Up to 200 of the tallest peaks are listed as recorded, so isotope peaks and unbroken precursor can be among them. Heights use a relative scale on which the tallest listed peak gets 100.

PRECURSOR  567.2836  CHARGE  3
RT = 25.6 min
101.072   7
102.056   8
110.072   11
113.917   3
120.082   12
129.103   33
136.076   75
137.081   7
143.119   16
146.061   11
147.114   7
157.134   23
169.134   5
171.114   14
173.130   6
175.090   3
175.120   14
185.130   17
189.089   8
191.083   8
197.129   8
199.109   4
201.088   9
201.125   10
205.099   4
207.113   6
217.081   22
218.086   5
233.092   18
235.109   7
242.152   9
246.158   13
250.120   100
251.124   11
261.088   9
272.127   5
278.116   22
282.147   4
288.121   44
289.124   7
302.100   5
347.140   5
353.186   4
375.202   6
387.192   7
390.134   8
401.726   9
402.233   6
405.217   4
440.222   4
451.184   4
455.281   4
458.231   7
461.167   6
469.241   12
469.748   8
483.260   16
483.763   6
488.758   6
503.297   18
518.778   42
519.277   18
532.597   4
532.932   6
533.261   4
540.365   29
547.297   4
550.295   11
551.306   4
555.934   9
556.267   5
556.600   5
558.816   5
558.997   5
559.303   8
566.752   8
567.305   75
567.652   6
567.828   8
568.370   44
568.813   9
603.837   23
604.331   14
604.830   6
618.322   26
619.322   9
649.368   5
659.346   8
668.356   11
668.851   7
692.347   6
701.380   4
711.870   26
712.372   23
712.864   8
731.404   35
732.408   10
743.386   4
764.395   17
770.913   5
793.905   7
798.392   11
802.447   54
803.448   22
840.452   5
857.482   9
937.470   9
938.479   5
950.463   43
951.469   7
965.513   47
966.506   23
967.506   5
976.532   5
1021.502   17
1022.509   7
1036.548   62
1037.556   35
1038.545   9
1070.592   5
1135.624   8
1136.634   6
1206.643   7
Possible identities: {"NYSEAVAYAIDKEAR": 0.99}
PTMs: none | Theoretical neutral mass: 1698.8213 Da | Error: +4.5 ppm | Explained intensity: 58% | Bond coverage: 13 of 14 | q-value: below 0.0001 | Protein's organism: Acididesulfobacillus acetoxydans | Observed mass: 1698.829 Da | Stretches of unproven order: N1-Y2
Identified fragments:
102.056: imm. E
136.076: imm. Y
137.081: imm. Y M+1
143.119: internal AV-CO
157.134: internal AI-CO
171.114: internal AV
175.120: y1
185.130: internal AI
189.089: internal SE-CO
201.088: internal EA
207.113: internal AY-CO
217.081: internal SE
218.086: internal SE M+1
235.109: internal AY
242.152: internal AVA
246.158: y2
250.120: a2
251.124: a2 M+1
261.088: b2-NH3
278.116: b2
288.121: internal SEA
289.124: internal SEA M+1
347.140: b3-H2O
375.202: y3
387.192: internal SEAV
401.726: y7^2
405.217: internal AVAY
451.184: internal YSEA
483.260: y8^2
483.763: y8^2 M+1
503.297: y4
518.778: y9^2
519.277: y9^2 M+1
559.303: y10-H2O^2
603.837: y11^2
618.322: y5
619.322: y5 M+1
659.346: y12-H2O^2
668.356: y12^2
711.870: y13^2
712.372: y13^2 M+1
731.404: y6
732.408: y6 M+1
802.447: y7
803.448: y7 M+1
965.513: y8
1036.548: y9
1037.556: y9 M+1
1135.624: y10
1136.634: y10 M+1

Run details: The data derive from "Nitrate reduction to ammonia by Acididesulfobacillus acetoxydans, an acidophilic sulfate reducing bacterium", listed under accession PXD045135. The biological source of the sample is Acididesulfobacillus acetoxydans. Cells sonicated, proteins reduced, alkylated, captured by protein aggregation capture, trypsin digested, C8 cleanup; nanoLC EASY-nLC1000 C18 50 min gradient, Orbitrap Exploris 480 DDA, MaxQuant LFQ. Recorded for this sample: strain: DSM 29876; material: cells; medium: anoxic basal medium with glycerol and yeast extract; time: mid-exponential phase; treatment: nitrate as electron acceptor (20 mM nitrate). Cleaved with trypsin. Tandem mass spectra were obtained on Orbitrap Exploris 480 by means of HCD fragmentation.